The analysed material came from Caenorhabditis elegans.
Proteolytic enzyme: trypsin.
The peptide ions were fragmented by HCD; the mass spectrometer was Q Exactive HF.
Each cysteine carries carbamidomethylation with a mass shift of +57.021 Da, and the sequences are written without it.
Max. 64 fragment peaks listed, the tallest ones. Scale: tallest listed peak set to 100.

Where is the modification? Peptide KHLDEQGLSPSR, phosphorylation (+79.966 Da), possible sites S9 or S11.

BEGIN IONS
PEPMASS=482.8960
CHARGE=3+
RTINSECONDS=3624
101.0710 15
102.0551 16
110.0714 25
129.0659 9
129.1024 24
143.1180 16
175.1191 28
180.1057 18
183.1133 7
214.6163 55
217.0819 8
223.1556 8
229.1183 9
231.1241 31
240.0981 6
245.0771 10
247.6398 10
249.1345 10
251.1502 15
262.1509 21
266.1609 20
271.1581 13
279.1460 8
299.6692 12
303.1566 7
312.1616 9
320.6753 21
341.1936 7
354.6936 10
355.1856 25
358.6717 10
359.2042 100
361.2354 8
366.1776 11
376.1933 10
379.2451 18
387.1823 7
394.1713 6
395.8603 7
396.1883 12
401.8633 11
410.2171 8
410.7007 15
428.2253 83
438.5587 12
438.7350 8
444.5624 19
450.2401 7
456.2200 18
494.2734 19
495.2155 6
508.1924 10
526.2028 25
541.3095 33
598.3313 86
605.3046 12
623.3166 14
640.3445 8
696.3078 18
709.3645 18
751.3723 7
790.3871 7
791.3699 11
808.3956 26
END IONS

The site turns out to be S9: KHLDEQGLS(+79.97)PSR. There is a fit between y3²⁺ at 180.1057, y2 at 262.1509 and y3 at 359.2042 and S9, and none between y3²⁺ at 180.1057, y2 at 262.1509 and y3 at 359.2042 and S11.

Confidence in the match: very high
Peak labels:
- 175.12: y1
- 262.15: y2
- 359.20: y3
- 180.11: y3²⁺
- 526.20: y4
- 696.31: y6
- 266.16: b2
- 379.25: b3
- 494.27: b4
- 247.64: b4²⁺
- 623.32: b5
- 312.16: b5²⁺
- 751.37: b6
- 376.19: b6²⁺
- 808.40: b7
- 341.19: y3-H2O
- 428.23: y4-H3PO4
- 508.19: y4-H2O
- 214.62: y4-H3PO4²⁺
- 541.31: y5-H3PO4
- 271.16: y5-H3PO4²⁺
- 598.33: y6-H3PO4
- 299.67: y6-H3PO4²⁺
- 249.13: b2-NH3
- 361.24: b3-H2O
- 605.30: b5-H2O
- 303.16: b5-H2O²⁺
- 790.39: b7-H2O
- 791.37: b7-NH3
- 396.19: b7-NH3²⁺
- 450.24: precursor-H3PO4³⁺
- 217.08: internal DE-CO
- 223.16: internal HL-CO
- 229.12: internal LD
- 245.08: internal DE
- 251.15: internal HL
- 366.18: internal HLD
- 101.07: Imm-Q
- 102.06: Imm-E
- 110.07: Imm-H